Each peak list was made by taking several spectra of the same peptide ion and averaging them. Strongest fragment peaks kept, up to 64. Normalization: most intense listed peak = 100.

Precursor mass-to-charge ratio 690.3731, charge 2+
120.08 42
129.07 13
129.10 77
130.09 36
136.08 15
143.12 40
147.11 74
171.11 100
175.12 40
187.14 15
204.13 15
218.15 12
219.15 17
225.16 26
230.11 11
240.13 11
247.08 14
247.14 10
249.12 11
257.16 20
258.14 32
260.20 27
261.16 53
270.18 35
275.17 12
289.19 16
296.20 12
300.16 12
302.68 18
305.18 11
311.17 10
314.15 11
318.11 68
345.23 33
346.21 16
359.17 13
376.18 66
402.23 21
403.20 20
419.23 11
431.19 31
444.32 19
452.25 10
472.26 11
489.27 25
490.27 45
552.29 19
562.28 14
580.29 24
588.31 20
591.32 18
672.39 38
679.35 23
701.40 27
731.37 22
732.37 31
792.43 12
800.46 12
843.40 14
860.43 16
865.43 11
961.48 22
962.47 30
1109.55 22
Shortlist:
- LTNNHVINQAQK: 99%
Mods: none; Elemental formula: C58H98N20O19; Calculated monoisotopic mass: 1378.7317 Da; Share of listed intensity explained: 27%; Taxon: Escherichia coli
Identified fragments:
120.08 42 ?
129.07 13 ?
129.10 77 y1-H2O
130.09 36 y1-NH3
136.08 15 ?
143.12 40 ?
147.11 74 y1
171.11 100 ?
175.12 40 ?
187.14 15 a2
204.13 15 ?
218.15 12 ?
219.15 17 ?
225.16 26 ?
230.11 11 ?
240.13 11 ?
247.08 14 ?
247.14 10 ?
249.12 11 ?
257.16 20 y2-H2O
258.14 32 y2-NH3
260.20 27 ?
261.16 53 ?
270.18 35 ?
275.17 12 y2
289.19 16 ?
296.20 12 ?
300.16 12 ?
302.68 18 ?
305.18 11 ?
311.17 10 b3-H2O
314.15 11 int. NQA
318.11 68 ?
345.23 33 ?
346.21 16 y3
359.17 13 ?
376.18 66 ?
402.23 21 ?
403.20 20 ?
419.23 11 ?
431.19 31 ?
444.32 19 ?
452.25 10 ?
472.26 11 ?
489.27 25 ?
490.27 45 ?
552.29 19 a5
562.28 14 ?
580.29 24 b5
588.31 20 y5
591.32 18 ?
672.39 38 ?
679.35 23 b6
701.40 27 y6
731.37 22 ?
732.37 31 ?
792.43 12 b7
800.46 12 y7
843.40 14 ?
860.43 16 ?
865.43 11 ?
961.48 22 ?
962.47 30 ?
1109.55 22 ?

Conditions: The sample is from Escherichia coli. Which fragmentation method? HCD.